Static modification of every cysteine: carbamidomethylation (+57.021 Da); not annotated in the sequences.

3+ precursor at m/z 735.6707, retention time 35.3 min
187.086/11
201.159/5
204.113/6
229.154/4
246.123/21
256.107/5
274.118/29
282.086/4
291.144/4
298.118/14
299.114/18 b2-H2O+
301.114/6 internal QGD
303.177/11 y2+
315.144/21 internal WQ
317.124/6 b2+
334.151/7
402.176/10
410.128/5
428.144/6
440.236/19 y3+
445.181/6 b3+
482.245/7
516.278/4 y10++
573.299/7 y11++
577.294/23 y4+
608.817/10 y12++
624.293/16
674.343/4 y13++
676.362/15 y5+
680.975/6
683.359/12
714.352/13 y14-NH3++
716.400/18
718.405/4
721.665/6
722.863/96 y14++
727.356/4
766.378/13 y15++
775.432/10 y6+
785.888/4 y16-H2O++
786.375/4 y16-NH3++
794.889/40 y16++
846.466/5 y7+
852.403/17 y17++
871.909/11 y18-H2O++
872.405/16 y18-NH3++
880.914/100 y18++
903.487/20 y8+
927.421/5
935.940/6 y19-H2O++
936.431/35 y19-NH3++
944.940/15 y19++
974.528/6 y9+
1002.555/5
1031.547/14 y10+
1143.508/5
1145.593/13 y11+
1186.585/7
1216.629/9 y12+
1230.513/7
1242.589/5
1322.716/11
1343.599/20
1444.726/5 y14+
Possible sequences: {"[Carbamyl]-SWQGDGSPMANGAGAVVHHQR": "99%"}
Mods: carbamylation on the N-terminus | Chemical formula: C91H137N33O30S | Cleavages seen: 18 of 20 | Protein match: Epsin-3 (EPN3, Q9H201) | Residues: 258-278 | Species: Homo sapiens | Precursor neutral mass: 2203.990 Da

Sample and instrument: This one is from Homo sapiens. Conditions of this sample: strain: BT-474; material: cultured breast cancer cells; extract: full proteome, hydrophilic strong anion exchange fractionation; fraction: 5. The digestion used trypsin. Acquired with HCD fragmentation.